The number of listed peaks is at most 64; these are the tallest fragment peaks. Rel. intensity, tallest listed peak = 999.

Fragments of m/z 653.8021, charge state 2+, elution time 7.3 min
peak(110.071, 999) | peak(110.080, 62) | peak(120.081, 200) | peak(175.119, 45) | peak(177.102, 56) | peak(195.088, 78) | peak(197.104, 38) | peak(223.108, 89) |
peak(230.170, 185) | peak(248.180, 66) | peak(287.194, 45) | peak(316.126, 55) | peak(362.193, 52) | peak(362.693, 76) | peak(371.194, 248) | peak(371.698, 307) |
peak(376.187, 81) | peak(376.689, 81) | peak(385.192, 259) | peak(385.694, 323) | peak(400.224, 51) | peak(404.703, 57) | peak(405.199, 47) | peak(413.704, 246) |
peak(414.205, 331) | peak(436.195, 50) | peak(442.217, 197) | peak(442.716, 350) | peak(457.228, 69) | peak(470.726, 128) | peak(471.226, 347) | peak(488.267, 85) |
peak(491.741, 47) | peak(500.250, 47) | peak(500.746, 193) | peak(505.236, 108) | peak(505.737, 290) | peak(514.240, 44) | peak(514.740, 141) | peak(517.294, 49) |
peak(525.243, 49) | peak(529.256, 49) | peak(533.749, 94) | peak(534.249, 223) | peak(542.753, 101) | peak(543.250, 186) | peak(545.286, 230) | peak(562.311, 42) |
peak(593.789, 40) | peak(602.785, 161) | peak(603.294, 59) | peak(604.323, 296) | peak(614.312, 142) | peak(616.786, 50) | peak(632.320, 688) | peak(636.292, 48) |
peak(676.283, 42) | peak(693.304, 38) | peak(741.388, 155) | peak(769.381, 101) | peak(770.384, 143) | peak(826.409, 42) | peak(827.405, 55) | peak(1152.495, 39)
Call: [TMT6plex]-GGSGGSHGGGSGFG, 99%
PTMs: a TMT 6/10/11-plex tag on the N-terminus
Chemical formula: C50[13C]4H80N17[15N]O20
Calculated mass: 1305.5901 Da
From protein: Keratin, type I cytoskeletal 9 (KRT9, P35527)
Protein positions: 580-593
Taxon: Homo sapiens
Termini: one end was not made by the enzyme
Assignments:
ion	m/z
immonium H	110.071
b6	632.320
a6	604.323
b7²⁺	385.192
b8²⁺	413.704
b5	545.286
immonium F	120.081
b9²⁺	442.217
cleaved tag	230.170
a7	741.388
b6-H2O	614.312
b10²⁺	470.726
b11-H2O²⁺	505.236
b7	769.381
b12²⁺	542.753
b12-H2O²⁺	533.749
y2	223.108
b4	488.267
b7-H2O²⁺	376.187
int HG	195.088
b8-H2O²⁺	404.703
a5	517.294
b1	287.194
b11²⁺	514.240
b8	826.409

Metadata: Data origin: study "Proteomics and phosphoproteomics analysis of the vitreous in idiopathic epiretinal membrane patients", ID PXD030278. The sample was prepared from Homo sapiens. Sample details: material: vitreous humor. Peptides were generated by digestion with trypsin. Instrument = Orbitrap Exploris 480; fragmentation = HCD.